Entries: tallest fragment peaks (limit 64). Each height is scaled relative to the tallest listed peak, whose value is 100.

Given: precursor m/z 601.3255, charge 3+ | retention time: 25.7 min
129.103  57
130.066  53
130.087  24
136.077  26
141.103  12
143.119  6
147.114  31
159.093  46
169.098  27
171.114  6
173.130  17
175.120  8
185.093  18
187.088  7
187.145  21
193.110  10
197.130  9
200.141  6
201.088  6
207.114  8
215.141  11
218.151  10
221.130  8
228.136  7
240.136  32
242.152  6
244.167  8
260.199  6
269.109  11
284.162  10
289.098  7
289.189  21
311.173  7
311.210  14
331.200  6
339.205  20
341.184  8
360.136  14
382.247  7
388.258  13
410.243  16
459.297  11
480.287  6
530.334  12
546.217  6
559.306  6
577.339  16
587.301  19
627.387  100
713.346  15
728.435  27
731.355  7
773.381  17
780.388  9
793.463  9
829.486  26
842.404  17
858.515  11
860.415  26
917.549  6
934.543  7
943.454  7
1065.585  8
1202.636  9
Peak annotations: {"y1-H2O": 129.103, "y1-NH3": 130.087, "y1": 147.114, "W immonium": 159.093, "y2-H2O": 200.141, "y2": 218.151, "internal-PAA": 240.136, "internal-AAV": 242.152, "internal-C(pam)GG": 289.098, "y3": 289.189, "internal-PAAV": 339.205, "internal-TPAA": 341.184, "internal-C(pam)GGA": 360.136, "y4": 388.258, "internal-PAAVA": 410.243, "y5": 459.297, "y6": 530.334, "a6": 559.306, "b6": 587.301, "y7": 627.387, "y8": 728.435, "b7": 773.381, "y9": 829.486, "b8-H2O": 842.404, "b8": 860.415}
Peptide: KVC(pam)GGAWSLTTPAAVAAK
Chance of being right: 70%
Alternatives: other (30%)
Measured neutral mass: 1800.955 Da

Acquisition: The biological source of the sample is Plasmodium falciparum 3D7. The sample: strain: 3D7; genotype: PfMed31 HA-tagged; treatment: bait: PfMed31-HA. Proteins were digested with trypsin. The instrument was Q Exactive.